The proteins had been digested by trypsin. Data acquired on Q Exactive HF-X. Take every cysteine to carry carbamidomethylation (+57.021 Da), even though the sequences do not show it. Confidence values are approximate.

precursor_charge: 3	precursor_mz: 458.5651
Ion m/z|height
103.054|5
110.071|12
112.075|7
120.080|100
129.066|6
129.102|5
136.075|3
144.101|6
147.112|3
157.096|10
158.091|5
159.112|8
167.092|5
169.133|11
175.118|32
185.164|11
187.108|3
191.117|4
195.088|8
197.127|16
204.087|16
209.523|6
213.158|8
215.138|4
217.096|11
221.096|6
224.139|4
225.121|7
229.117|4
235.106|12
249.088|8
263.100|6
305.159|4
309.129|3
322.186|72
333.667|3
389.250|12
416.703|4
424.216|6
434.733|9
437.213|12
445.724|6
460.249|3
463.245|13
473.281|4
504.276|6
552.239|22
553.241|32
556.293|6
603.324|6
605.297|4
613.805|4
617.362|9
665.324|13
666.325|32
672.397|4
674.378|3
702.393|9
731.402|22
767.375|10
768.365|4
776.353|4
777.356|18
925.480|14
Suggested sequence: FDSVGHNLDTLR
Confidence: low, 50%
Could also be: FDSVGHNLDTIR (low, 50%)
Precursor neutral mass: 1372.673 Da
What each peak is for the first candidate:
imm. H	110.07
imm. F	120.08
y1-NH3	158.09
y1	175.12
a2	235.11
b2	263.10
GHN internal	309.13
y3	389.25
y7^2	434.73
y8^2	463.25
y4	504.28
y10^2	556.29
y11-NH3^2	605.30
y11^2	613.81
y5	617.36
y6	731.40
y8	925.48